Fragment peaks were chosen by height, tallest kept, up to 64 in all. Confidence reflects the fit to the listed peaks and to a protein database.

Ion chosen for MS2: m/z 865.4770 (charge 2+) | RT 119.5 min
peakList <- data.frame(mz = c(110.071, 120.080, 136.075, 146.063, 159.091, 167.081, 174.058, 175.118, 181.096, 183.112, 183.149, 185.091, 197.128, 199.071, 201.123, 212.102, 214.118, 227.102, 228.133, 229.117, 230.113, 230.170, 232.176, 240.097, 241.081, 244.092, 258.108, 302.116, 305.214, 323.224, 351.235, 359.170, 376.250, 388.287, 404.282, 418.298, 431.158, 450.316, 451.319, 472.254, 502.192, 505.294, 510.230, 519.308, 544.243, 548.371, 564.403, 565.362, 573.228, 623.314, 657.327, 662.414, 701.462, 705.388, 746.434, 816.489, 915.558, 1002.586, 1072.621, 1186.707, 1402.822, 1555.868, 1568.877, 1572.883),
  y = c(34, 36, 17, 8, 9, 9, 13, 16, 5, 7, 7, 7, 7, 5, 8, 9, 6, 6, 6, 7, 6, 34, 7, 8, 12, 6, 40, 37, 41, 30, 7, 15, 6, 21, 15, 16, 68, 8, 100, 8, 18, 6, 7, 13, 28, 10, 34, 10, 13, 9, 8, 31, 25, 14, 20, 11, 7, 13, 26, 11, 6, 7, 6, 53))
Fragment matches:
y1 451.319
y2 564.403
y3 701.462
y4 816.489
y5 915.558
y6 1002.586
y8 1186.707
b1 174.058
b2 302.116
b3 431.158
b4 544.243
b5 657.327
a1 146.063
imm. H 110.071
tag ion 305.214
Leading candidate: [+42.0106]-MQEIIASVDHIK[+304.2071] (99%)
Modified residues: acetylation on the N-terminus and a TMTpro tag on K12; Monoisotopic mass: 1728.9405 Da; Intensity explained: 40%; Backbone bonds with an ion: 11 of 11; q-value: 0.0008; From protein: Cleavage and polyadenylation specificity factor subunit 4 (Cpsf4, Q8BQZ5); Observed mass: 1728.939 Da

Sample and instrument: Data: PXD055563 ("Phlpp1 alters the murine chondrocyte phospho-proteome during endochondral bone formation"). Biological source: Mus musculus. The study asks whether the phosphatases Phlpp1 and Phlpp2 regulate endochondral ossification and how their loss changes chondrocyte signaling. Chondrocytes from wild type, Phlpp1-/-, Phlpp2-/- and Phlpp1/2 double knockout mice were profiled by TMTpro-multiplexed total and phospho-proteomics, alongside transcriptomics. Sample details: material: chondrocytes; extract: total protein (unenriched); fraction: 12. Protein cleavage by trypsin. MS used: Orbitrap Fusion Lumos.